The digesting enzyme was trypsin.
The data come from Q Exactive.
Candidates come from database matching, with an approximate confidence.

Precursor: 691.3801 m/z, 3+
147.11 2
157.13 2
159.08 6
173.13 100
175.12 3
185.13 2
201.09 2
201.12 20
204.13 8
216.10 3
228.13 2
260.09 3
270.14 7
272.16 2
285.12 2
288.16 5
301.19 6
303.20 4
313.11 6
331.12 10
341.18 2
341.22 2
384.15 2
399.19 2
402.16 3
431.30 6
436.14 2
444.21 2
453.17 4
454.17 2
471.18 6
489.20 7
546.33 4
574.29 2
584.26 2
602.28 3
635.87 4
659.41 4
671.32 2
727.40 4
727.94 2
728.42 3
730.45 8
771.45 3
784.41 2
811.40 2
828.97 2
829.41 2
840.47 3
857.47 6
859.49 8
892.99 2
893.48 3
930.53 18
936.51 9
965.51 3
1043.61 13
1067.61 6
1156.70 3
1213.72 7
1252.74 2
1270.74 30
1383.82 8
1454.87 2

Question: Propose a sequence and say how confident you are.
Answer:
1. SISAGDSAIGGLIAEALDKVGK | near certain, 99%

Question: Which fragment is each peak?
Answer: 173.13 -> a2 | 1270.74 -> y13 | 201.12 -> b2 | 930.53 -> y9 | 1043.61 -> y10 | 331.12 -> internal-SAGD | 936.51 -> y20^2+ | 204.13 -> y2 | 730.45 -> y7 | 859.49 -> y8 | 1383.82 -> y14 | 270.14 -> b3-18 | 1213.72 -> y12 | 159.08 -> internal-SA | 431.30 -> y4 | 857.47 -> y18^2+ | 288.16 -> b3 | 303.20 -> y3 | 546.33 -> y5 | 659.41 -> y6 | 635.87 -> y13^2+ | 1156.70 -> y11 | 771.45 -> y16^2+ | 216.10 -> internal-SAG | 893.48 -> y19^2+ iso1 | 260.09 -> internal-GDS | 228.13 -> internal-IGG | 727.94 -> y15^2+ | 341.18 -> b4-18 | 147.11 -> y1 | 892.99 -> y19^2+ | 201.09 -> internal-AE | 157.13 -> internal-AI-28 | 185.13 -> internal-AI | 1454.87 -> y15 | 341.22 -> internal-IGGL | 1252.74 -> y13-18 | 828.97 -> y17^2+

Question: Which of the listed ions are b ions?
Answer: b2 and b3.

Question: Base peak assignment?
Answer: Identity of m/z 173.13: a2 - the first 2 residues (SI), charge 1+, minus CO.

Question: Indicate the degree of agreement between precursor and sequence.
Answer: +1.1 ppm, based on a calculated m/z of 691.3793.